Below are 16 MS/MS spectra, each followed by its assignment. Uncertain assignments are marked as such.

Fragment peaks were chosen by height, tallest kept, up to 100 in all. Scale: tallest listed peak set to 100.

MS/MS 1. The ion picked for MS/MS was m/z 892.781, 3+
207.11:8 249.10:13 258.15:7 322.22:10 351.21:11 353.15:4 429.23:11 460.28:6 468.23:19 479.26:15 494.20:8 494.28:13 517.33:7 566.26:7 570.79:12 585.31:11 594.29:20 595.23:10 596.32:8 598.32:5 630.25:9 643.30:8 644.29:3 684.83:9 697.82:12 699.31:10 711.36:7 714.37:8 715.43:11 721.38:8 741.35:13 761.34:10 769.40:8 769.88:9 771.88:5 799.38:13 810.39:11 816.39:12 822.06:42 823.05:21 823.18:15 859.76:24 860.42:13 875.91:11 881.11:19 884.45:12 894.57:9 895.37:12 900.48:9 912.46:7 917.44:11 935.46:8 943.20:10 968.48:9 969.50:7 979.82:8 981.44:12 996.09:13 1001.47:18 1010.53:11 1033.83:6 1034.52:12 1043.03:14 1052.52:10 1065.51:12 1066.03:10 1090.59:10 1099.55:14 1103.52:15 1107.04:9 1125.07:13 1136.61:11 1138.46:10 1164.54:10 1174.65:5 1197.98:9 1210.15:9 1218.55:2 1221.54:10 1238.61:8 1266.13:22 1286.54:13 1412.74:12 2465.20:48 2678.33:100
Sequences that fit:
  VIHEN[+0.9840]FGIVEGLMTTVHSYTATQK - fairly high
Elemental formula: C119H186N30O38S
Matched intensity: 18%
Fragment assignments:
- 258.15: y2-NH3+
- 468.23: y8++
- 479.26: b4+
- 594.29: b5+
- 711.36: y6+
- 741.35: b6+
- 769.40: y14++
- 859.76: y23+++
- 917.44: y8-H2O+
- 935.46: y8+
- 968.48: y18++
- 1010.53: b9+
- 1034.52: y9+
- 1099.55: y20++
- 1107.04: b20-NH3++

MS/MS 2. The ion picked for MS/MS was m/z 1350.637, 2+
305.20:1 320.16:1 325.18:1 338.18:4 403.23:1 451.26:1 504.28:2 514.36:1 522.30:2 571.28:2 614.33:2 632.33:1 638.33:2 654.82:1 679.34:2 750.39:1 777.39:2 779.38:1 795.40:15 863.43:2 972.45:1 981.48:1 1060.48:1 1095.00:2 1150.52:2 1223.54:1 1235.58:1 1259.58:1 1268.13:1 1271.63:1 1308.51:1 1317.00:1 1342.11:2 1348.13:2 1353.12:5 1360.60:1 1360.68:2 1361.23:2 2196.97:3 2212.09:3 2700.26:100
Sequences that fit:
  AIAFTQYPQYSC[+57.0215]STTGSSLN[+0.9840]AIYR - medium
Fragment assignments:
- 338.18: y2+
- 403.23: b4+
- 451.26: y3+
- 504.28: b5+
- 522.30: y4+
- 614.33: b6-H2O+
- 777.39: b7-H2O+
- 795.40: b7+
- 1342.11: precursor-NH3++
- 2196.97: y19+

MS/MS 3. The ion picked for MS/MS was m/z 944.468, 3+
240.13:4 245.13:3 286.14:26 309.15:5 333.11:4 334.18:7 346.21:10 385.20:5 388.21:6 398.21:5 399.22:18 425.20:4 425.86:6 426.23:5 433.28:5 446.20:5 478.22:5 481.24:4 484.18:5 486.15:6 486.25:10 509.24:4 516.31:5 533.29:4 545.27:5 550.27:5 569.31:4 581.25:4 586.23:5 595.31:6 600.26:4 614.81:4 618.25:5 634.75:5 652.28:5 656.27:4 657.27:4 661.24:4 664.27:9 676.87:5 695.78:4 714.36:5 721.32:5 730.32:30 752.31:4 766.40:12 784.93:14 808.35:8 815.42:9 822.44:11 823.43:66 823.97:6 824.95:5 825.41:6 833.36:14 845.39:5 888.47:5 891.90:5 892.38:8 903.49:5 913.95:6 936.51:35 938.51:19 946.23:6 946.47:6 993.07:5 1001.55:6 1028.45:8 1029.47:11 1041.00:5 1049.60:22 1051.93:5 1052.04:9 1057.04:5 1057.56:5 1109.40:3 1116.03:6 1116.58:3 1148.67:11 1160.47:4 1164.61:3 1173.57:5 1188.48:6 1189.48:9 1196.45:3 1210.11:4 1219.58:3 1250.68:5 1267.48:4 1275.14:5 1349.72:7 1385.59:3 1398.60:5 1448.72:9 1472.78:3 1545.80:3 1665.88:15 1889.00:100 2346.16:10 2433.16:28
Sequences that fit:
  DGILSDEIYC[+57.0215]PPETAVLLGSYAVQAK with a sodium ion in place of a proton (+21.982 Da) (unlocalised) - fairly high
Fragment assignments:
- 286.14: b3+
- 346.21: y3+
- 425.20: internal-PPET
- 486.25: b5+
- 516.31: y5+
- 595.31: internal-PPETAV
- 752.31: b7+
- 766.40: y7+
- 822.44: y16++
- 823.43: y8+
- 936.51: y9+
- 1028.45: b9+
- 1049.60: y10+
- 1116.03: y20++
- 1148.67: y11+
- 1173.57: y21++
- 1188.48: b10+
- 2346.16: y21+
- 2433.16: y22+

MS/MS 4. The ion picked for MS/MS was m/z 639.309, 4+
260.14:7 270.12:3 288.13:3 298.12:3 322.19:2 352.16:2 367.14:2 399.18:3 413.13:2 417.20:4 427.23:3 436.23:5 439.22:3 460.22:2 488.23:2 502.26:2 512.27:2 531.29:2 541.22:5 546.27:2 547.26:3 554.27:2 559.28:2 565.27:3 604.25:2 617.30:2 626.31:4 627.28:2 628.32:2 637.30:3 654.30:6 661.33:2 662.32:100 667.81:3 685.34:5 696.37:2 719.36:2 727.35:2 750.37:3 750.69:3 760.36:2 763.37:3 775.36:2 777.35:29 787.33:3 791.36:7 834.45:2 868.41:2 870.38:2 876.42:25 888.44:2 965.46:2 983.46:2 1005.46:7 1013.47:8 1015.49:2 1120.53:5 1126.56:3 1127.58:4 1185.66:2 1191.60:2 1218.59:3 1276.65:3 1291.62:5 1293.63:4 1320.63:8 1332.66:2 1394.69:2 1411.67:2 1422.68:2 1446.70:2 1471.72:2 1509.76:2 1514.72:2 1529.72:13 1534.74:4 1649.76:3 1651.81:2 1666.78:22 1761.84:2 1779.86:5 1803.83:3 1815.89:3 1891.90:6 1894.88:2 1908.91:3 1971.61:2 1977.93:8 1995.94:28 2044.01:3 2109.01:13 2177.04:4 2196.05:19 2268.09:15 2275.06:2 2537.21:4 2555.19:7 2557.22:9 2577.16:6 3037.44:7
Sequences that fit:
  GT[-18.0106]FASLSELHC[+57.0215]DKLHVDPENFR - medium
  GTFAS[-18.0106]LSELHC[+57.0215]DKLHVDPENFR - very low
The peaks do not settle the modification site.
Fragment assignments under the best match:
- 260.14: a3+
- 270.12: b3-H2O+
- 288.13: b3+
- 322.19: y2+
- 413.13: internal-HC[+57.0215]D
- 417.20: internal-SLSE
- 436.23: y3+
- 531.29: a6+
- 541.22: internal-HC[+57.0215]DK
- 547.26: y4-H2O+
- 559.28: b6+
- 565.27: y4+
- 662.32: y5+
- 685.34: y11++
- 775.36: b8+
- 777.35: y6+
- 876.42: y7+
- 888.44: b9+
- 1013.47: y8+
- 1126.56: y9+
- 1529.72: y12+
- 1649.76: y13-NH3+
- 1666.78: y13+
- 1761.84: y14-H2O+
- 1779.86: y14+
- 1891.90: y15-NH3+
- 1908.91: y15+
- 1977.93: y16-H2O+
- 1995.94: y16+
- 2109.01: y17+
- 2196.05: y18+

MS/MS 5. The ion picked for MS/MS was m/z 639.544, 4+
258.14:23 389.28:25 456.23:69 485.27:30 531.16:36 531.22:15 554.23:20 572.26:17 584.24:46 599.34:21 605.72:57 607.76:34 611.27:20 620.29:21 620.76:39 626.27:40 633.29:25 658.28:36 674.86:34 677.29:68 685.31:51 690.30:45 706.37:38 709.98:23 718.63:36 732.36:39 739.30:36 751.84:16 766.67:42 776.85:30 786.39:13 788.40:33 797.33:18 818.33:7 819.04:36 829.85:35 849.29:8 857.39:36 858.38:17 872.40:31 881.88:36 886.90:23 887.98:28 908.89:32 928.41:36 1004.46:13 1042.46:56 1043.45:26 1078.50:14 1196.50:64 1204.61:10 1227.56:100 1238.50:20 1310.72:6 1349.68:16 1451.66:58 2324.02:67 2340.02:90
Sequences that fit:
  TLGISPFHEFADVVFTANDSGHR plus a calcium ion in place of two protons (+37.947 Da), site not determined - low
Fragment assignments:
- 258.14: internal-GIS
- 456.23: y4+
- 554.23: y5-NH3+
- 677.29: b12++
- 685.31: y6+
- 739.30: y7-NH3+
- 857.39: y8+
- 1004.46: y9+
- 1042.46: y18++
- 1227.56: y22++
- 2324.02: y21-NH3+

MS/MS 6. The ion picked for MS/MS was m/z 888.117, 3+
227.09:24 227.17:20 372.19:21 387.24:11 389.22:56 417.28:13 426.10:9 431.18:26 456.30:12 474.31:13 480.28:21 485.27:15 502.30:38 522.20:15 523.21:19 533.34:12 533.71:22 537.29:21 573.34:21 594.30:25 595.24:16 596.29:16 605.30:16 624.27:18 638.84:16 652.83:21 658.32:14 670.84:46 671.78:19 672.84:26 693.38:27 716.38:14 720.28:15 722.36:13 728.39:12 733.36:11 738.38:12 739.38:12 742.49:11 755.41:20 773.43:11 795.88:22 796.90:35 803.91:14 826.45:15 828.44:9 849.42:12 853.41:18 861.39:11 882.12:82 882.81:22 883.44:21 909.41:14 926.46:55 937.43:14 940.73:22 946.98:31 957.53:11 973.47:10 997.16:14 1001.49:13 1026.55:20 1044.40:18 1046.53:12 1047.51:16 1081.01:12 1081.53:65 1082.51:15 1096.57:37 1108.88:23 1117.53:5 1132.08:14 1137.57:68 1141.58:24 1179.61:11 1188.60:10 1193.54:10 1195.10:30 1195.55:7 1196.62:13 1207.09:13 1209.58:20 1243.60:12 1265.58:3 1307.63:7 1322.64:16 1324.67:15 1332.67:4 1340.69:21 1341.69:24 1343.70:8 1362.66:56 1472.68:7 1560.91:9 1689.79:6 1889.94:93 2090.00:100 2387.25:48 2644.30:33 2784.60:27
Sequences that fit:
  QFLLAAEAIDDIPFGITSNSGVFSK with a sodium ion in place of a proton (+21.982 Da) (unlocalised) - fairly high
Fragment assignments:
- 372.19: b3-NH3+
- 389.22: b3+
- 480.28: y4+
- 485.27: b4-NH3+
- 502.30: b4+
- 537.29: y5+
- 573.34: b5+
- 670.84: y13++
- 738.38: y7+
- 755.41: b7-H2O+
- 773.43: b7+
- 795.88: y15++
- 826.45: b8-H2O+
- 853.41: y16++
- 882.12: precursor-H2O+++
- 926.46: y9+
- 957.53: b9+
- 1001.49: y19-NH3++
- 1081.01: y21++
- 1096.57: y11+
- 1137.57: y22++
- 1209.58: b11+
- 1322.64: b12+
- 1340.69: y13+
- 1341.69: y13+ isotope
- 1889.94: y18+
- 2090.00: y20+
- 2387.25: y23+

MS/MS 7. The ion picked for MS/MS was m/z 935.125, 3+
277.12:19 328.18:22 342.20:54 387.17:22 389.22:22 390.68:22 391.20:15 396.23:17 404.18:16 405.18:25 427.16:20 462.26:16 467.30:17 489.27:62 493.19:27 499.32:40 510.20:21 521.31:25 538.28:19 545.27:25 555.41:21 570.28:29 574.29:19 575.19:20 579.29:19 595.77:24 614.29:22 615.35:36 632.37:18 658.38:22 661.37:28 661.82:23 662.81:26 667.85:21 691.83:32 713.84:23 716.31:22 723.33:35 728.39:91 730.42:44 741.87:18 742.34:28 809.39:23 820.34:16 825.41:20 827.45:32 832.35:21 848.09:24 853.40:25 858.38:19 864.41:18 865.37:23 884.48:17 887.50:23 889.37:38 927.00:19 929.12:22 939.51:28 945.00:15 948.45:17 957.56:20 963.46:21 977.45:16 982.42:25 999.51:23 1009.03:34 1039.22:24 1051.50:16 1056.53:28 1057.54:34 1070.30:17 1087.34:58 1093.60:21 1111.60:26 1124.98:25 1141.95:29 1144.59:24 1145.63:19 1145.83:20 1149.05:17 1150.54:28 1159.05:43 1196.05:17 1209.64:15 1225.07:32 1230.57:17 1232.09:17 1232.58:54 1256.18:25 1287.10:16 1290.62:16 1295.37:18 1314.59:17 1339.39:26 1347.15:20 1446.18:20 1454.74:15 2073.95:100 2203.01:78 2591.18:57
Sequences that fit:
  IVEFLQSFDEITAMTGDGVNDAPALK and a sodium ion in place of a proton (+21.982 Da), position not fixed by the fragments - low
Fragment assignments:
- 342.20: b3+
- 389.22: internal-FLQ
- 405.18: internal-TAMT
- 489.27: b4+
- 499.32: y5+
- 570.28: y12-H2O++
- 579.29: y12++
- 728.39: y7+
- 730.42: b6+
- 827.45: y8+
- 884.48: y9+
- 929.12: precursor-H2O+++
- 999.51: y10+
- 1056.53: y11+
- 1149.05: y22-H2O++
- 1230.57: b10+
- 1287.10: y24-H2O++
- 2073.95: y20+
- 2591.18: y24+

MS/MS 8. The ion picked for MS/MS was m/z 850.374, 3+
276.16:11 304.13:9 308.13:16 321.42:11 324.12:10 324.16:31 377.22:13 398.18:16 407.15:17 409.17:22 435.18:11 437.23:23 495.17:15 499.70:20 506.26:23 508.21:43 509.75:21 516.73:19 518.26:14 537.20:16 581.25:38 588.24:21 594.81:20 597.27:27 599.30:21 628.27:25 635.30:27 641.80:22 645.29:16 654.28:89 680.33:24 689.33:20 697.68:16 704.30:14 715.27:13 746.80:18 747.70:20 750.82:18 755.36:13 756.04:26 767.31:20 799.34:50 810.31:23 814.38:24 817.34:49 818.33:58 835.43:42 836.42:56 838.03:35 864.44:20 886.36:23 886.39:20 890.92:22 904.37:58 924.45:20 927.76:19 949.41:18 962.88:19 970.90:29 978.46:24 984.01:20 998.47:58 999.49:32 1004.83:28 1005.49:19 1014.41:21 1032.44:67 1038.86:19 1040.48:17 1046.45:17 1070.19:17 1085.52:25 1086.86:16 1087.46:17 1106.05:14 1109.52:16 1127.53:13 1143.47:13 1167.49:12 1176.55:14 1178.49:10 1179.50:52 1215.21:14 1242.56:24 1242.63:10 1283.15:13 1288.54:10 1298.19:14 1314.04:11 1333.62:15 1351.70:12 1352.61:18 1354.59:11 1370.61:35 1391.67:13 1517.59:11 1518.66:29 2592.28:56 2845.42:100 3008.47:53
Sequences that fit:
  HSVNN[+0.9840]TYSQFQDEYSLEEVMK - low
  HSVN[+0.9840]NTYSQFQDEYSLEEVMK - low
The peaks do not settle the modification site.
Fragment assignments under the best match:
- 324.16: b3+
- 377.22: y3+
- 409.17: b7++
- 495.17: internal-DEYS
- 506.26: y4+
- 508.21: b9-NH3++
- 516.73: b9++
- 581.25: b10-H2O++
- 635.30: y5+
- 645.29: b11-H2O++
- 654.28: b6+
- 750.82: y12-NH3++
- 767.31: b13-H2O++
- 799.34: b7-H2O+
- 814.38: y13-H2O++
- 817.34: b7+
- 835.43: y7+
- 886.36: b8-H2O+
- 904.37: b8+
- 949.41: b16-NH3++
- 998.47: y8+
- 1014.41: b9-H2O+
- 1032.44: b9+
- 1109.52: y9-H2O+
- 1127.53: y9+
- 1179.50: b10+
- 1242.56: y10+
- 1352.61: y11-H2O+
- 1370.61: y11+

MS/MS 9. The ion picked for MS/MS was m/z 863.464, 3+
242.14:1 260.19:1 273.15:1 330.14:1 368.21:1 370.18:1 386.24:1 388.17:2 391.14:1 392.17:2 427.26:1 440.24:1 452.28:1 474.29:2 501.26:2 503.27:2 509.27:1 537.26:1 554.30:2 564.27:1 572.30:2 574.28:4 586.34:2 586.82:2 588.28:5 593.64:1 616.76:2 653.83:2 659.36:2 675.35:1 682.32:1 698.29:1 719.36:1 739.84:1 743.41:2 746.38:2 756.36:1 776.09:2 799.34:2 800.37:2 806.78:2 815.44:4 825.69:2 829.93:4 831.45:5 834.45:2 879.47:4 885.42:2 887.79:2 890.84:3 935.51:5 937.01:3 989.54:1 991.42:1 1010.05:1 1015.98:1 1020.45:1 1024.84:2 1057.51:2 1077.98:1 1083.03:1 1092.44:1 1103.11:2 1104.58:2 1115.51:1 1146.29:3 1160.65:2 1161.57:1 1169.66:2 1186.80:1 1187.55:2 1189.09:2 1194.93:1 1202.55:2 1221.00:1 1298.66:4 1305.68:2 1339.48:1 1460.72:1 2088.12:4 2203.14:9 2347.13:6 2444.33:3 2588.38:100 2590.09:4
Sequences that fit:
  SGKLDAFLVLEQLRC[+57.0215]N[+0.9840]GVLEGIR - medium
  SGKLDAFLVLEQ[+0.9840]LRC[+57.0215]NGVLEGIR - very low
The peaks do not settle the modification site.
Fragment assignments under the best match:
- 273.15: b3+
- 386.24: b4+
- 501.26: b5+
- 572.30: b6+
- 834.45: y22+++
- 935.51: y16++
- 2088.12: y18+
- 2203.14: y19+
- 2444.33: y21+
- 2588.38: precursor+

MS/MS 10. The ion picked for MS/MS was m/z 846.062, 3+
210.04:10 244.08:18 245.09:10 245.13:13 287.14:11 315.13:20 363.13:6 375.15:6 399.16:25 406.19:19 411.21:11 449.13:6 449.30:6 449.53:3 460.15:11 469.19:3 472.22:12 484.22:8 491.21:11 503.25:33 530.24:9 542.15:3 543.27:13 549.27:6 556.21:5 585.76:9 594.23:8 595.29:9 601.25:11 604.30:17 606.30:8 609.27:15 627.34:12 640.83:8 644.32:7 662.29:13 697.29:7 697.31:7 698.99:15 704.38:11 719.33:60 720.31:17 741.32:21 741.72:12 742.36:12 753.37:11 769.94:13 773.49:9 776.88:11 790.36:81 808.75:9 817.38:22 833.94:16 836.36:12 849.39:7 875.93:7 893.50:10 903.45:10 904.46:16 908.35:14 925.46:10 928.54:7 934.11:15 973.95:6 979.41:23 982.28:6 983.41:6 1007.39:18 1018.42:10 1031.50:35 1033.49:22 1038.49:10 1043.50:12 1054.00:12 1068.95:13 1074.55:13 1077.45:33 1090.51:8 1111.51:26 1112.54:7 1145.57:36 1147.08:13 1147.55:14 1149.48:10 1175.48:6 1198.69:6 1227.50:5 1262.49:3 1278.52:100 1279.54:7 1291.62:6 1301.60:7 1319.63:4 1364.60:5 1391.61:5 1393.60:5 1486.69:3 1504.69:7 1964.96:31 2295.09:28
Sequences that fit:
  DQAQEDAQVAAEILEIADTPSGDK with a sodium ion in place of a proton (+21.982 Da) (unlocalised) - fairly high
Fragment assignments:
- 287.14: a3+
- 315.13: b3+
- 406.19: y4+
- 503.25: y5+
- 604.30: y6+
- 719.33: y7+
- 790.36: y8+
- 903.45: y9+
- 908.35: b8+
- 973.95: y19-H2O++
- 979.41: a9+
- 1007.39: b9+
- 1038.49: y20-H2O++
- 1111.51: y21++
- 1145.57: y11+
- 1149.48: b11+
- 1278.52: b12+
- 1391.61: b13+
- 1486.69: b14-H2O+
- 1504.69: b14+
- 1964.96: y19+

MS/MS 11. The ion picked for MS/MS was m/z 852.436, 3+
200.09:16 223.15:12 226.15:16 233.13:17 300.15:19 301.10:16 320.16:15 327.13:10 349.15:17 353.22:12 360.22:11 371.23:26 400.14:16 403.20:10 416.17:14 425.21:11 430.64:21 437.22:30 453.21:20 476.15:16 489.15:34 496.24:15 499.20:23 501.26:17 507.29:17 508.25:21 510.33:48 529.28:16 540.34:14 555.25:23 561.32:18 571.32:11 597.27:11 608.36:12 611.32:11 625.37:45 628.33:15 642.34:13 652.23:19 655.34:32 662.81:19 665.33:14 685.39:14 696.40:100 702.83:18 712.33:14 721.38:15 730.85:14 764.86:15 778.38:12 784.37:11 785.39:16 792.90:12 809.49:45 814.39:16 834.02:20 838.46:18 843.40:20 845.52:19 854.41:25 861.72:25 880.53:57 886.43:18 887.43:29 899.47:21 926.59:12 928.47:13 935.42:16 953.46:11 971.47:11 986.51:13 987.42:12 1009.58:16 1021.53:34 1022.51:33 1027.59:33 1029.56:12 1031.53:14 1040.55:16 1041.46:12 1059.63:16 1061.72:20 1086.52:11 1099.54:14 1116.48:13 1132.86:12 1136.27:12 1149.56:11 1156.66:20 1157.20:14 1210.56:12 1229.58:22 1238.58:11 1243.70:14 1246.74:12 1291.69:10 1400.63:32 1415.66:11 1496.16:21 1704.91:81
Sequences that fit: not identified

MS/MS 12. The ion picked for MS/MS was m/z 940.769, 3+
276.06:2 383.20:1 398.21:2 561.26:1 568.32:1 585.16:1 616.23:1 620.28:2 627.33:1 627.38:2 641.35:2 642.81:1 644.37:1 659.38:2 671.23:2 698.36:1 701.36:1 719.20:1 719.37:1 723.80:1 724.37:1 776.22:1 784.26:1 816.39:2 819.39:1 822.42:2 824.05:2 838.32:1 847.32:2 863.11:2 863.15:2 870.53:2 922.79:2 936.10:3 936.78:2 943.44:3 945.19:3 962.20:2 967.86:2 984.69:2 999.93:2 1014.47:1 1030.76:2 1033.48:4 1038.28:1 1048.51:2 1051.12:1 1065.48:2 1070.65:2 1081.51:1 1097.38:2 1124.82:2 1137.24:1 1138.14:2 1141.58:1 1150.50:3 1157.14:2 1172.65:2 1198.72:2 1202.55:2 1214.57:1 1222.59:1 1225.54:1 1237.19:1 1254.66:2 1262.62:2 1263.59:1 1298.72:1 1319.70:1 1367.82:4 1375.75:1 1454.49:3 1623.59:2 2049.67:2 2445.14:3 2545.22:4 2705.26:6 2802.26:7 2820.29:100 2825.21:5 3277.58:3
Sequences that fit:
  DC[+57.0215]VGPEVENAC[+57.0215]ANPAAGTVILLENLR with a calcium ion in place of two protons (+37.947 Da); the site is not settled - low
Fragment assignments:
- 276.06: b2+
- 627.33: y5-NH3+
- 644.37: y5+
- 870.53: y7+
- 1070.65: y9+
- 1198.72: y11+
- 1214.57: y23-H2O++
- 1454.49: b13+
- 2545.22: y24+
- 2705.26: y25+
- 2820.29: precursor+

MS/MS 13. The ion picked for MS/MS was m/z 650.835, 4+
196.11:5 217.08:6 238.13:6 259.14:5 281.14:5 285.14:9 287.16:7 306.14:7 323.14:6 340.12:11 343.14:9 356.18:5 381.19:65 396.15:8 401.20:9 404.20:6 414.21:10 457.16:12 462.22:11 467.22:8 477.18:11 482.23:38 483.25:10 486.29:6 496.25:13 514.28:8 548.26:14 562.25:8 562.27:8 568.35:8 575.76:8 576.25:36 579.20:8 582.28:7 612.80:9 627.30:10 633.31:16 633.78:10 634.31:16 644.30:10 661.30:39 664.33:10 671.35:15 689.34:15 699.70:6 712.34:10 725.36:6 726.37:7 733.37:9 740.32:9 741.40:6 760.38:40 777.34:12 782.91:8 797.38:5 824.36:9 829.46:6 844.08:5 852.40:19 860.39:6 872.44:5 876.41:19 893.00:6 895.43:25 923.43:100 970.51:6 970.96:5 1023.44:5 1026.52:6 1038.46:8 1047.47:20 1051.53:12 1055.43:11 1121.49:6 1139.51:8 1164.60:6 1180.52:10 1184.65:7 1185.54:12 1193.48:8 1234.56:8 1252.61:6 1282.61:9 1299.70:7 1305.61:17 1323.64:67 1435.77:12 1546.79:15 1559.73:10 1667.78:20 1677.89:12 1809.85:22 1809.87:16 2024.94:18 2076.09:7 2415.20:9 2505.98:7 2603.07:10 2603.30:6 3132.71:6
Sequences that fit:
  ALSDHHVYLEGTLLKPNMVTPGHA - high
Elemental formula: C116H182N32O34S
Matched intensity: 41%
Fragment assignments:
- 340.12: internal-SDH
- 381.19: y4+
- 401.20: internal-LEGT
- 462.22: b8++
- 477.18: internal-SDHH
- 482.23: y5+
- 633.31: a6+
- 661.30: b6+
- 712.34: y7+
- 760.38: b7+
- 782.91: y15++
- 895.43: a8+
- 923.43: b8+
- 970.51: y18++
- 1051.53: y10+
- 1164.60: y11+
- 1305.61: b12-H2O+
- 1323.64: b12+
- 1435.77: y14+
- 1546.79: y15-H2O+
- 1677.89: b15+

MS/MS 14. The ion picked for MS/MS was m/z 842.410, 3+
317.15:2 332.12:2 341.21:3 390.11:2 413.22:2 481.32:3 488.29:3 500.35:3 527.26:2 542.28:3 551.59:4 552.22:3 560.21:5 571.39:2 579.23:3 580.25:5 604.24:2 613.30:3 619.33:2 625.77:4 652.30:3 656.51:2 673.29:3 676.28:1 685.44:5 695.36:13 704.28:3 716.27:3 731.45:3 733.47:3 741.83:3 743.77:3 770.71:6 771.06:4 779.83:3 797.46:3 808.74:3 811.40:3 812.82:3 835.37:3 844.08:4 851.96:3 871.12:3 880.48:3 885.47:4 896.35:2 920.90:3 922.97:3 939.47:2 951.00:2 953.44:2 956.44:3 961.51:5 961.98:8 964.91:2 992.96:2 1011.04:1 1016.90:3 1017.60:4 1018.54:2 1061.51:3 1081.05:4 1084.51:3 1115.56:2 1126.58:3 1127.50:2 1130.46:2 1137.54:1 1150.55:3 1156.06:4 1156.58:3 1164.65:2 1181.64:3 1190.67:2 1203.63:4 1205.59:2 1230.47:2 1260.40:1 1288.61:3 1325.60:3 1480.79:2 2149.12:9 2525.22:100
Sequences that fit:
  TNC[+57.0215]DLYEKLGEYGFQNAILVR, carrying a sodium ion in place of a proton (+21.982 Da) at an undetermined site - low
Fragment assignments:
- 500.35: y4+
- 571.39: y5+
- 604.24: b5+
- 673.29: b11++
- 685.44: y6+
- 770.71: y19+++
- 896.35: b7+
- 920.90: b15++
- 961.51: y16++
- 1017.60: y9+
- 1137.54: b9+
- 2525.22: precursor+

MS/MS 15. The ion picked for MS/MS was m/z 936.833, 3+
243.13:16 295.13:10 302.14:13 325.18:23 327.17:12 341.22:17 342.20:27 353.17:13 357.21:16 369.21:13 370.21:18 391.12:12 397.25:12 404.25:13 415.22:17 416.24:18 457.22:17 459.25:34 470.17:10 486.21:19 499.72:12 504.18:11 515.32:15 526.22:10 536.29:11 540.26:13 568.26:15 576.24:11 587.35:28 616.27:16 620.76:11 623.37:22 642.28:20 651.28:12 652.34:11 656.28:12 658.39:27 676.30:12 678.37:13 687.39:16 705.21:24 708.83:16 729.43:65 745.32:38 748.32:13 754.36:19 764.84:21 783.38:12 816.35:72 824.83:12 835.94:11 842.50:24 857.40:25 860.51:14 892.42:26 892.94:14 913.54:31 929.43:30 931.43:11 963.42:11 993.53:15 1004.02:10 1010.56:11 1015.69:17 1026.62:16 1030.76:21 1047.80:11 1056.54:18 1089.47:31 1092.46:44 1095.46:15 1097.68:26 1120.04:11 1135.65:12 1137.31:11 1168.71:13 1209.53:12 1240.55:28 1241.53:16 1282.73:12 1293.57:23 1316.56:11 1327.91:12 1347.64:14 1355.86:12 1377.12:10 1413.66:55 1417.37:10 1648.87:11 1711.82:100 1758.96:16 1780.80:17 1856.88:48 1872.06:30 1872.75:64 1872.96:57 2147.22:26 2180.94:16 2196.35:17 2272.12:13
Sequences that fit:
  M[+15.9949]SASQLE[-18.0106]ALC[+57.0215]PQVINAALALAAKPQSK - very low
  M[+15.9949]SAS[-18.0106]QLEALC[+57.0215]PQVINAALALAAKPQSK - very low
  M[+15.9949]S[-18.0106]ASQLEALC[+57.0215]PQVINAALALAAKPQSK - very low
The peaks do not settle the modification site.
Fragment assignments under the best match:
- 325.18: internal-PQV
- 341.22: internal-QVI
- 370.21: internal-INAA
- 459.25: y4+
- 504.18: b5-NH3+
- 587.35: y5+
- 616.27: b6-H2O+
- 658.39: y6+
- 729.43: y7+
- 745.32: b7+
- 816.35: b8+
- 842.50: y8+
- 860.51: y17++
- 913.54: y9+
- 929.43: b9+
- 1026.62: y10+
- 1089.47: b10+
- 1097.68: y11+
- 1135.65: y22-H2O++
- 1168.71: y12+
- 1282.73: y13+
- 1413.66: b13+
- 1711.82: b16+

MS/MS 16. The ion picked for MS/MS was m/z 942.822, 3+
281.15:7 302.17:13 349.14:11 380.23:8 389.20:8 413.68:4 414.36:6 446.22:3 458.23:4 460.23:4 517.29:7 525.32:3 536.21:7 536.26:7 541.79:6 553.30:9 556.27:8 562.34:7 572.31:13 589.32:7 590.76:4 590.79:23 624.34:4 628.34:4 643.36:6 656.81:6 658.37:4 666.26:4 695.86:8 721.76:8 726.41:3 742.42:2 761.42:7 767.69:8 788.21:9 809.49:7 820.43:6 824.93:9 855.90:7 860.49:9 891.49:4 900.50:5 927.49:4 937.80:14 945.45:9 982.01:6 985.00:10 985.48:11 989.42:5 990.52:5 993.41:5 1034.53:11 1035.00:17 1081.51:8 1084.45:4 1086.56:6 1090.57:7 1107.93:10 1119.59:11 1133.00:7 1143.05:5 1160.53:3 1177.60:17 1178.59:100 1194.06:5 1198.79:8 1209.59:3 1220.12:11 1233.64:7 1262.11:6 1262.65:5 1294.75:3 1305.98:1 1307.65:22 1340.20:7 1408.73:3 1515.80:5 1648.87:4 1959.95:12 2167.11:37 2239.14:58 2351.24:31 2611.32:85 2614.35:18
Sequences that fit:
  TISSSLAVVDLIDAIQPGC[+57.0215]INYDLVK + a sodium ion in place of a proton (+21.982 Da) (site open) - low
Fragment assignments:
- 302.17: b3+
- 389.20: b4+
- 458.23: b5-H2O+
- 589.32: b6+
- 927.49: y16++
- 985.00: y17++
- 1034.53: y18++
- 1119.59: y20++
- 1178.59: y10+
- 1648.87: b16+
- 2167.11: y19+
- 2351.24: y21+

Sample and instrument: Material from Mus musculus was analysed. The peptides come from proteins digested with trypsin. Tandem mass spectra were obtained on timsTOF Pro. Peaks come from MaxQuant's processed lists, in which most multiply charged fragments are given as 1+.